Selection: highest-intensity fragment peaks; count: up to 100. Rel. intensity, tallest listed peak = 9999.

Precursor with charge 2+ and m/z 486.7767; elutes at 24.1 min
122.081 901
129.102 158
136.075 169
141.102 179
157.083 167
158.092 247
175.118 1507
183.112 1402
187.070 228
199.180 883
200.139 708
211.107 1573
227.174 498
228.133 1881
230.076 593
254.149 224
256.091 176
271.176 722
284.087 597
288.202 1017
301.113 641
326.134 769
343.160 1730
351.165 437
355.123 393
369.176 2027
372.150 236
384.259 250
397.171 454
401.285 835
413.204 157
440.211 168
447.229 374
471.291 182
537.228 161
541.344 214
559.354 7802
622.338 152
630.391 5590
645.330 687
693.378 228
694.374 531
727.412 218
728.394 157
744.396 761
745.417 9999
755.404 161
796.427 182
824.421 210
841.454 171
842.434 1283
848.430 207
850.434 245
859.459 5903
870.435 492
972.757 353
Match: LNDAASLLR (99%)
Monoisotopic mass: 971.5400 Da; Mass error: -1.2 ppm; Share of listed intensity explained: 80%; Cleavages seen: 7 of 8; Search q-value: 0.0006; Organism: Spironucleus salmonicida; Order not fixed by the main ion series: A5-S6
Annotated peaks: y1-NH3 = 158.092, y1 = 175.118, internal-DA = 187.070, internal-LL-CO = 199.180, a2 = 200.139, b2-NH3 = 211.107, internal-LL = 227.174, b2 = 228.133, internal-ND = 230.076, y2-NH3 = 271.176, y2 = 288.202, internal-NDA = 301.113, b3-NH3 = 326.134, b3 = 343.160, internal-NDAA = 372.150, y3-NH3 = 384.259, b4-NH3 = 397.171, y3 = 401.285, y4-NH3 = 471.291, y5-H2O = 541.344, y5 = 559.354, y6 = 630.391, y7-H2O = 727.412, y7-NH3 = 728.394, y7 = 745.417, y8-H2O = 841.454, y8-NH3 = 842.434, y8 = 859.459

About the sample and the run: Taxon: Spironucleus salmonicida. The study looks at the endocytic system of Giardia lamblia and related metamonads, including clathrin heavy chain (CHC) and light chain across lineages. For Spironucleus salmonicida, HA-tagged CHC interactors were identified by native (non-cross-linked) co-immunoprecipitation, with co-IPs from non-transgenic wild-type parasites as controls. Recorded for this sample: extract: native anti-HA co-immunoprecipitation eluate. Digestion of the proteins employed trypsin. Spectra were acquired on Orbitrap Fusion Lumos.